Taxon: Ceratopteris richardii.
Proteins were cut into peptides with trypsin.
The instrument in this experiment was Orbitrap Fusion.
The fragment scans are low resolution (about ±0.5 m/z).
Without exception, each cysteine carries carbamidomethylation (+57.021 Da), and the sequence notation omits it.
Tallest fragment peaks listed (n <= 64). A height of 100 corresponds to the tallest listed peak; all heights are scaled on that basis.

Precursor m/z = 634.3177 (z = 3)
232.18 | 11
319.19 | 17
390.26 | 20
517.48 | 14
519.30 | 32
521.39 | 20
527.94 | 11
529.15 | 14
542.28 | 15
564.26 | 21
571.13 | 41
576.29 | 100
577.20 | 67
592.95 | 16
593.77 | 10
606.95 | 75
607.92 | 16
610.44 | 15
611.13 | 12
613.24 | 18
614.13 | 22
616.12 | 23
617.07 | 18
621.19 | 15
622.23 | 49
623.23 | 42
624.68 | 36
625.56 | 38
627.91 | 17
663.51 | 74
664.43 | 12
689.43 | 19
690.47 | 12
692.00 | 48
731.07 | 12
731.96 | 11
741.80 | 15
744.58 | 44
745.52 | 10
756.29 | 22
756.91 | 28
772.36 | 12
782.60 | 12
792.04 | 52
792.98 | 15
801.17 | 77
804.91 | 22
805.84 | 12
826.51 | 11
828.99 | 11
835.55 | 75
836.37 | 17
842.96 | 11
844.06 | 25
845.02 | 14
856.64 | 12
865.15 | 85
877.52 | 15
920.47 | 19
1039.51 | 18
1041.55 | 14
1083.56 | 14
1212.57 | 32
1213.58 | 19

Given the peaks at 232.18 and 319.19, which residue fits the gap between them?
Here the gap is 87.01, a match for serine (S) with its residue mass of 87.03.

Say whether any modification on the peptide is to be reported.
No, none.

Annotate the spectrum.
y2: 232.18
y3: 319.19
y4: 390.26
y5: 519.30
y6: 576.29
y7: 689.43
y16²⁺: 844.06
b9: 920.47
b10: 1083.56
b10²⁺: 542.28
b11: 1212.57
b11²⁺: 606.95
b12²⁺: 663.51
b13²⁺: 692.00
b14²⁺: 756.29
b15²⁺: 792.04
b16²⁺: 835.55
b16-H2O²⁺: 826.51
b11 isotope: 1213.58

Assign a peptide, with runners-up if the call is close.
DVAEAHILAYEIGEASGR [99%]

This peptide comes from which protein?
NAD-dependent epimerase/dehydratase domain-containing protein (KP509_37G014100, A0A8T2Q6R0), residues 228 to 245.

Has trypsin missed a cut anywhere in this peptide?
Zero missed sites.

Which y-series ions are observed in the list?
y2, y3, y4, y5, y6, y7 and y16.